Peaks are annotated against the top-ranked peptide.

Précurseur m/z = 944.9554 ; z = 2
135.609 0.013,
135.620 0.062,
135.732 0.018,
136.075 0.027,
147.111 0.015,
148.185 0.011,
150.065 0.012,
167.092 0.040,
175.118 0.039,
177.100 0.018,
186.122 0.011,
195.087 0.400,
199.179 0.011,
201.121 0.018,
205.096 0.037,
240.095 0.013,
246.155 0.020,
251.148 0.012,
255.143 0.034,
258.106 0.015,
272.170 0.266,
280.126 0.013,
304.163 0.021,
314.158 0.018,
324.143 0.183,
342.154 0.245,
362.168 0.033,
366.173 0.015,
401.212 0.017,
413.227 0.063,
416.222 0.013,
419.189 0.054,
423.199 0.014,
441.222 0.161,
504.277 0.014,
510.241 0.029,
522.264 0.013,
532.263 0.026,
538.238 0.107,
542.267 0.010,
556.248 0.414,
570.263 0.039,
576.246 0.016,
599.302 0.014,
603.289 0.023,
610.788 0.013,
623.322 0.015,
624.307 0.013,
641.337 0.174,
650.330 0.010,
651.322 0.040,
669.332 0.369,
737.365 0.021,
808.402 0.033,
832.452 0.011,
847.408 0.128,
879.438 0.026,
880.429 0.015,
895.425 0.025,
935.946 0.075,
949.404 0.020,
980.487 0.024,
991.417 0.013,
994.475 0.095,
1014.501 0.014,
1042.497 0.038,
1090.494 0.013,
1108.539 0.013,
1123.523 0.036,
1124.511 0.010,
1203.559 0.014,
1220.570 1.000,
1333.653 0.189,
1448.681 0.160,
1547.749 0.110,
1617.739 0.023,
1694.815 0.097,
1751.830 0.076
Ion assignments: 167.092 -> a2; 175.118 -> y1; 177.100 -> GF-CO internal; 195.087 -> b2; 205.096 -> GF internal; 255.143 -> y2-NH3; 272.170 -> y2; 304.163 -> GFV internal; 314.158 -> a3; 324.143 -> b3-H2O; 342.154 -> b3; 362.168 -> FVD internal; 401.212 -> y3; 413.227 -> a4; 419.189 -> GFVD internal; 441.222 -> b4; 538.238 -> b5-H2O; 556.248 -> b5; 576.246 -> PFAME internal; 603.289 -> y5; 610.788 -> y10++; 641.337 -> a6; 651.322 -> b6-H2O; 669.332 -> b6; 847.408 -> y7; 895.425 -> b8; 935.946 -> prec-H2O++; 994.475 -> y8; 1014.501 -> a9; 1042.497 -> b9; 1123.523 -> y9; 1220.570 -> y10; 1333.653 -> y11; 1448.681 -> y12; 1547.749 -> y13; 1617.739 -> b14; 1694.815 -> y14; 1751.830 -> y15
Top candidate: HGFVDIPEFPFAMEPR
Est. probability: 0.99
Modifications: none; Molecular formula: C89H125N21O23S; Mass error: -0.8 ppm; Bond coverage: 13 of 15; Protein match: Hcy-binding domain-containing protein (TRIADDRAFT_63717, B3RR63); Location: 249-264; Measured neutral mass: 1887.896 Da; Order not fixed by the main ion series: P10-F11, A12-M13

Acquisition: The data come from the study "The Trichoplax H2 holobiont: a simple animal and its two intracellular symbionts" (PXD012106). The biological material was derived from Trichoplax sp. H2. Recorded for this sample: material: whole animals. Enzyme used for proteolysis: trypsin. For these measurements the instrument was Q Exactive and fragmentation was done by HCD.